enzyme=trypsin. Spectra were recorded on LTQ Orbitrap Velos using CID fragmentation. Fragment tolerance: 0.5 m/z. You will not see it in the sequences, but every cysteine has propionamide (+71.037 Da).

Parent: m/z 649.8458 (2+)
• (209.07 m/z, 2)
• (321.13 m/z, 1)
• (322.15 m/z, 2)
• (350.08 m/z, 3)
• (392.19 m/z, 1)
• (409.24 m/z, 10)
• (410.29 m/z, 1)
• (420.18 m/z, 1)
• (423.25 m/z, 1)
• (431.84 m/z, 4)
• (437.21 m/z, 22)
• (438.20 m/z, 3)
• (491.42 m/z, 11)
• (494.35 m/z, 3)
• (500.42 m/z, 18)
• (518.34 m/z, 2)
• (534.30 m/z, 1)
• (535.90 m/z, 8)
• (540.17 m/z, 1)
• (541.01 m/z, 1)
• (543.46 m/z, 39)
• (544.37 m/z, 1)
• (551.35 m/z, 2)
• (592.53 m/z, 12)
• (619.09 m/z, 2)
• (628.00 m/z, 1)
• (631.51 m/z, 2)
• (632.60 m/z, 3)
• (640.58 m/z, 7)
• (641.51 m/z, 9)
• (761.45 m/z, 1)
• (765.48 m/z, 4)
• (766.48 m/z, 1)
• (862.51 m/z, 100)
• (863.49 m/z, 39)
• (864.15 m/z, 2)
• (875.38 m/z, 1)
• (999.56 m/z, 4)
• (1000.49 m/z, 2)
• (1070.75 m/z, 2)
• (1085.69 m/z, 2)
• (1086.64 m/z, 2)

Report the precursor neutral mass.
1297.677 Da, from (m/z − 1.00728) × 2.

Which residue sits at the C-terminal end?
R (arginine).

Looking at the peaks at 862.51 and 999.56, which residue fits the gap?
With a residue mass of 137.06, histidine (H) matches the gap of 137.05.

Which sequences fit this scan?
DIAHPITQTFR
P(correct): 99%

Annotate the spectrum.
| m/z | ion |
|---|---|
| 409.24 | a4+ |
| 423.25 | y3+ |
| 431.84 | y7++ |
| 437.21 | b4+ |
| 438.20 | b4+ isotope |
| 491.42 | y8-H2O++ |
| 500.42 | y8++ |
| 535.90 | y9++ |
| 551.35 | y4+ |
| 592.53 | y10++ |
| 765.48 | y6+ |
| 766.48 | y6+ isotope |
| 862.51 | y7+ |
| 863.49 | y7+ isotope |
| 999.56 | y8+ |
| 1000.49 | y8+ isotope |

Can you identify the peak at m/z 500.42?
The ion y8++ accounts for m/z 500.42: the last 8 residues (HPITQTFR), charge 2+.

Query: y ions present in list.
y3, y4, y6, y7, y8, y9 and y10.

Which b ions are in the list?
b4.

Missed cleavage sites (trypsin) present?
There are none.